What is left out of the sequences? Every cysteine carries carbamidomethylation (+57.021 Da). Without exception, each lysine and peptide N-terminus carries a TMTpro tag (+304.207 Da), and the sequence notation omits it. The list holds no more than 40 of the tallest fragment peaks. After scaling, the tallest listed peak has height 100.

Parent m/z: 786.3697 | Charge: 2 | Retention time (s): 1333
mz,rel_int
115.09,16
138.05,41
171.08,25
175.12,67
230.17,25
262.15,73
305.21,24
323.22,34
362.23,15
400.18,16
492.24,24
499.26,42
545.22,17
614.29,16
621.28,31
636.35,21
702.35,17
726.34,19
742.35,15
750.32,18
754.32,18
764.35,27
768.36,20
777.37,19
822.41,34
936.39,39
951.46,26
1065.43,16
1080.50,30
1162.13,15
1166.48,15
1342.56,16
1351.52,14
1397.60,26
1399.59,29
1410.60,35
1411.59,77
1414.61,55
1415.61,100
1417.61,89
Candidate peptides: {"TTEGEEETESR": "99%"}
Mods: only the fixed ones | Molecular formula: C56[13C]7H103N15[15N]2O29 | Monoisotopic mass: 1570.7283 Da | Precursor mass error: -2.2 ppm | Bond coverage: 8 of 10 | Protein match: Nesprin-2 (SYNE2, Q8WXH0) | Protein positions: 6807-6817 | Order taken from the database: G4-E5, T8-E9
Matched peaks:
ion	m/z
y1	175.12
y2	262.15
intact tag	305.21
y4	492.24
y5	621.28
b3	636.35
y6	750.32
precursor-H2O²⁺	777.37
b5	822.41
y8	936.39
b6	951.46
y9	1065.43
b7	1080.50
y10	1166.48

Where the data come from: Taxonomy: Homo sapiens. Proteins were subjected to digestion with trypsin. Note that the data were acquired on Orbitrap Exploris 480 with HCD fragmentation.